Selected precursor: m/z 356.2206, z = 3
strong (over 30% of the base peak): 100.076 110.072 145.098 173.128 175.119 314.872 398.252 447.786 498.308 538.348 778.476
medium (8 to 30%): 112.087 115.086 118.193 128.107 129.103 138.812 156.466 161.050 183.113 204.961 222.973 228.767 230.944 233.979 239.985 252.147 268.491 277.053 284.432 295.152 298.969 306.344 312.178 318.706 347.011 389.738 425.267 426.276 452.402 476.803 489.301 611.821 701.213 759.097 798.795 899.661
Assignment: ATVTRIIHR
How sure: secure, 99%
Mods: none | Theoretical neutral mass: 1065.6407 Da | Explained intensity: 52% | Protein's organism: Homo sapiens | Order taken from the database: T4-R5
Annotation: 110.07 -> H immonium, 112.09 -> R-NH3 immonium, 145.10 -> a2, 175.12 -> y1, 295.15 -> y2-NH3, 312.18 -> y2, 389.74 -> y6-NH3 2+, 398.25 -> y6 2+, 425.27 -> y3, 447.79 -> y7 2+, 489.30 -> y8-H2O 2+, 498.31 -> y8 2+, 538.35 -> y4, 778.48 -> y6-NH3

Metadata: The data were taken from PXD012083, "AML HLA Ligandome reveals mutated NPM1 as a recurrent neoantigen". Sample: Homo sapiens. Sample details: material: peripheral blood mononuclear cells; clinical group: acute myeloid leukemia; extract: HLA-bound peptides (immunoprecipitation). Sample preparation did not include digestion with a protease. Fragmentation technique: HCD.